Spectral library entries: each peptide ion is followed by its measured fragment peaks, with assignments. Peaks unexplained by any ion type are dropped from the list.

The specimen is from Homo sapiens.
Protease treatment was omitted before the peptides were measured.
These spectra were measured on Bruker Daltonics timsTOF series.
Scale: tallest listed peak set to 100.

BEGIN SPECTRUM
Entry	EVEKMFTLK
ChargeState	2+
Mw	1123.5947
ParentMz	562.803
mz | INTENSITY (%) | Ion
---: | ---: | ---:
361.240 | 6 | y3
491.278 | 7 | y4-NH3
508.312 | 28 | y4
599.286 | 21 | b5-H2O
617.294 | 8 | b5
621.339 | 7 | y5-H2O
639.346 | 24 | y5
746.345 | 14 | b6-H2O
764.354 | 6 | b6
767.439 | 47 | y6
847.399 | 12 | b7-H2O
878.480 | 12 | y7-H2O
896.486 | 100 | y7
960.476 | 6 | b8-H2O
END SPECTRUM
Confidence: confident